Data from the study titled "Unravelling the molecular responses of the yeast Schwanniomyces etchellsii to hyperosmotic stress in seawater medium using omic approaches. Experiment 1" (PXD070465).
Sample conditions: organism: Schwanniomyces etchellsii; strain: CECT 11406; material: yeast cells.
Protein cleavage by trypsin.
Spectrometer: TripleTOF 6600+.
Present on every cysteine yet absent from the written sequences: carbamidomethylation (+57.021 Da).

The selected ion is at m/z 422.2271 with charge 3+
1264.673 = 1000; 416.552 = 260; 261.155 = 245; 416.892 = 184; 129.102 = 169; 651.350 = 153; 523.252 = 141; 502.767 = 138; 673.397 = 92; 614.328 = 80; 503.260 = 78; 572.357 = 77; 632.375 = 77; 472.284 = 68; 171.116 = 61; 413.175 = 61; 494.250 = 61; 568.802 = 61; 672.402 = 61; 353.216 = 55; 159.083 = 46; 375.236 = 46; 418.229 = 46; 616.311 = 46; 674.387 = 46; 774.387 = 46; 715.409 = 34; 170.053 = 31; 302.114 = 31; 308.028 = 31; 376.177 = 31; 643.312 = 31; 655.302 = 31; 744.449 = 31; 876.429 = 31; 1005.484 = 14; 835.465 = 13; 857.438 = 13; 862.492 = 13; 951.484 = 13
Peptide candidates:
* KWDAIKFDNK (prob. 99%)
Mods: none
Formula: C59H89N15O16
Precursor error: -1.3 ppm
Explained intensity: 64%
Bond coverage: 5 of 9
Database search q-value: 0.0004
Precursor neutral mass: 1263.659 Da
Order not fixed by the main ion series: K1-D3, A4-I5, N9-K10
Fragment annotation:
129.102  y1-18
261.155  y2
376.177  y3
413.175  b3-17
416.552  parent-17^3
418.229  y7^2
494.250  b8-17^2
502.767  b8^2
523.252  y4
614.328  b5
651.350  y5
835.465  y7
1264.673  parent